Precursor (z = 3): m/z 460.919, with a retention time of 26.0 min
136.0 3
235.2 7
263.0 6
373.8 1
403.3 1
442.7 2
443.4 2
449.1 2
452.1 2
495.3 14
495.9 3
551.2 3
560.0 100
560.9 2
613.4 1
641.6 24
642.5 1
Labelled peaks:
| m/z | ion |
|---|---|
| 495.3 | y8²⁺ |
| 560.0 | y9²⁺ |
| 641.6 | y10²⁺ |
| 263.0 | b2 |
| 235.2 | a2 |
| 136.0 | imm(Y) |
Matches:
1. VYEGQVLFNRR (prob. 90%)
Monoisotopic mass: 1379.7310 Da
From protein: Inosine-5'-monophosphate dehydrogenase (P50098)
Protein's organism: Trypanosoma brucei
Neutral mass: 1379.735 Da

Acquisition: Biological source: Trypanosoma brucei. Conditions of this sample: material: cell lysate; treatment: affinity pull-down with TbUMSBP2 bait; extract: high-salt eluate, SDS-PAGE gel band, tryptic digest. The proteins underwent trypsin digestion. Setup: LTQ Orbitrap, CID. The fragment scans are low resolution (about ±0.5 m/z).